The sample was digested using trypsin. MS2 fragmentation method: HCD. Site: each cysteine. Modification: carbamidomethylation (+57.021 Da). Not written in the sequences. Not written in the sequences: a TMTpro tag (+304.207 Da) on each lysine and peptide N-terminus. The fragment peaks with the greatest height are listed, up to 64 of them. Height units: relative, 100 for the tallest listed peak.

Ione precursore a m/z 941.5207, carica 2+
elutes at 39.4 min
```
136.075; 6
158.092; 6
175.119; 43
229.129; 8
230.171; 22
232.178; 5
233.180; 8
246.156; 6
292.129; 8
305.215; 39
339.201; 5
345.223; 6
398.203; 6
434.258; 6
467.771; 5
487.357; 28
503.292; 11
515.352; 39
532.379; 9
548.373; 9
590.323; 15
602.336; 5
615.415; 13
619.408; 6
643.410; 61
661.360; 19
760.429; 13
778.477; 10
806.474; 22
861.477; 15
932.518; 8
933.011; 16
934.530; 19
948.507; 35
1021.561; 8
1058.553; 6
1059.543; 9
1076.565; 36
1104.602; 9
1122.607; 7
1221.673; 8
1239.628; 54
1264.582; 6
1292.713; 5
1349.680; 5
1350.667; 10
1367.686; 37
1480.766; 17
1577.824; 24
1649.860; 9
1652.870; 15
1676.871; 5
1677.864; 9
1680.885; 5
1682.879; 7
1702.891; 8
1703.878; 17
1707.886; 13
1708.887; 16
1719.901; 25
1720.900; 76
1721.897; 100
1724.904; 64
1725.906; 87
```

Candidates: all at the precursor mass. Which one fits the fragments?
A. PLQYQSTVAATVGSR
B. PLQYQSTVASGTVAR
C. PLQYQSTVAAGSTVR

Option B, PLQYQSTVASGTVAR.

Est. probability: 99%
Identified fragments: y1+ = 175.12, y2+ = 246.16, y3+ = 345.22, y5+ = 503.29, y6+ = 590.32, y7+ = 661.36, y8+ = 760.43, y9+ = 861.48, y10+ = 948.51, y11+ = 1076.57, y12+ = 1239.63, y13+ = 1367.69, y14+ = 1480.77, b2+ = 515.35, b3+ = 643.41, b4+ = 806.47, b5+ = 934.53, b6+ = 1021.56, b7+ = 1122.61, b8+ = 1221.67, b9+ = 1292.71, y1-NH3+ = 158.09, y2-NH3+ = 229.13, y11-H2O+ = 1058.55, y11-NH3+ = 1059.54, y13-H2O+ = 1349.68, y13-NH3+ = 1350.67, b7-H2O+ = 1104.60, a2+ = 487.36, a3+ = 615.42, a4+ = 778.48, precursor-H2O++ = 932.52, precursor-NH3++ = 933.01, QY internal = 292.13, immonium Y = 136.08, tag ion = 305.22